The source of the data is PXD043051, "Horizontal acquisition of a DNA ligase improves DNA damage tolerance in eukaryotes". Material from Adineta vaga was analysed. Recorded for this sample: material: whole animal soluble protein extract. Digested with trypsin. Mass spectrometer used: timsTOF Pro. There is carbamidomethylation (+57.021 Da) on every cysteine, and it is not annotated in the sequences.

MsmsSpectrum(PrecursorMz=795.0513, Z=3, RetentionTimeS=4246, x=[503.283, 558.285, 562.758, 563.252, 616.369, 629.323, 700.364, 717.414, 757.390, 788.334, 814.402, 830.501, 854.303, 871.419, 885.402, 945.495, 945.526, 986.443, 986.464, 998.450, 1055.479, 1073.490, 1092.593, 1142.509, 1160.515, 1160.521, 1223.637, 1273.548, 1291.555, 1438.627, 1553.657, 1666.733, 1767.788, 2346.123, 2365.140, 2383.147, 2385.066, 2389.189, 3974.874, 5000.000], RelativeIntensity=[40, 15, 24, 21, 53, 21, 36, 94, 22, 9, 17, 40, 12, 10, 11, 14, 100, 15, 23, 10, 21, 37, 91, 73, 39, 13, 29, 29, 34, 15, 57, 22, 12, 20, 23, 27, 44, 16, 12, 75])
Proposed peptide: KAAATDAAGGGDSSMFDITLDQLK
Chance of being right: 0.99
Mods: none
Elemental formula: C100H163N27O38S
Theoretical neutral mass: 2382.1373 Da
Share of listed intensity explained: 74%
Backbone bonds with an ion: 16 of 23
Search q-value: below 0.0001
Protein match: Calcium-transporting ATPase (B3G3X4)
Neutral mass: 2382.132 Da
Order not fixed by the main ion series: K1-D6, Q22-K24
Interpreted peaks: 503.283 -> y4 | 616.369 -> y5 | 717.414 -> y6 | 830.501 -> y7 | 945.526 -> y8 | 1092.593 -> y9 | 1223.637 -> y10 | 558.285 -> b6 | 629.323 -> b7 | 700.364 -> b8 | 757.390 -> b9 | 814.402 -> b10 | 871.419 -> b11 | 986.464 -> b12 | 1073.490 -> b13 | 1160.521 -> b14 | 1291.555 -> b15 | 1438.627 -> b16 | 1553.657 -> b17 | 1666.733 -> b18 | 1767.788 -> b19 | 998.450 -> b21++ | 1055.479 -> b13-H2O | 1142.509 -> b14-H2O | 1273.548 -> b15-H2O | 2383.147 -> prec